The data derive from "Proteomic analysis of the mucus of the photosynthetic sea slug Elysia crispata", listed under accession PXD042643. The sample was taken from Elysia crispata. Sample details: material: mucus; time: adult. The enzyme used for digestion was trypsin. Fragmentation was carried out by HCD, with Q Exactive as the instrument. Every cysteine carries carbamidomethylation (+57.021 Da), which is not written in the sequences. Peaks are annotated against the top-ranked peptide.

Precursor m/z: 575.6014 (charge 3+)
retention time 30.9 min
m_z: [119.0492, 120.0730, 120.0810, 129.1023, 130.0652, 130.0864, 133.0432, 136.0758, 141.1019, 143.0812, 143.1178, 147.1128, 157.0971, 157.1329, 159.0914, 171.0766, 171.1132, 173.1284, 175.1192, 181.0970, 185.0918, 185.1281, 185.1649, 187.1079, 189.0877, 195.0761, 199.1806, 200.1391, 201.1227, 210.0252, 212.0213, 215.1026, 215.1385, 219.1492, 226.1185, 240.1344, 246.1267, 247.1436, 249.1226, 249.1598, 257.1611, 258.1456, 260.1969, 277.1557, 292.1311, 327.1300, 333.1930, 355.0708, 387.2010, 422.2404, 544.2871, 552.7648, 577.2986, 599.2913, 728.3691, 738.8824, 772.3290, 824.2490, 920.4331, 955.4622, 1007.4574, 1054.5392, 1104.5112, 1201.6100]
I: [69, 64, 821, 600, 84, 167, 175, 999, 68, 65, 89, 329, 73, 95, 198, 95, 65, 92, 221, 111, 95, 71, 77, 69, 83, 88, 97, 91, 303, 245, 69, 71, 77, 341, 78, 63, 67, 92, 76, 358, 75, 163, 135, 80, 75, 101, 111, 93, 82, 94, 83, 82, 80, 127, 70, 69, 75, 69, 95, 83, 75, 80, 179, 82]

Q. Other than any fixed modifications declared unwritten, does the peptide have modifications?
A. No.

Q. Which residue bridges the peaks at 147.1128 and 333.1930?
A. That is a gap of 186.0802, so it matches tryptophan (W) (residue mass 186.0793).

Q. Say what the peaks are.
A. [(129.1023, "y(1)-H2O"), (130.0864, "y(1)-NH3"), (136.0758, "imm(Y)"), (147.1128, "y(1)"), (159.0914, "imm(W)"), (249.1598, "a(2)"), (277.1557, "b(2)"), (333.1930, "y(2)"), (387.2010, "b(3)-H2O"), (552.7648, "y(9) 2+"), (599.2913, "y(4)"), (920.4331, "y(7)"), (1007.4574, "y(8)"), (1104.5112, "y(9)")]

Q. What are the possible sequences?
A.
1) LYQTDPSGTYHEWK	secure

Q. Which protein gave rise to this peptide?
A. Proteasome subunit alpha type (RRG08_034473, A0AAE1CLH0), residues 146 to 159.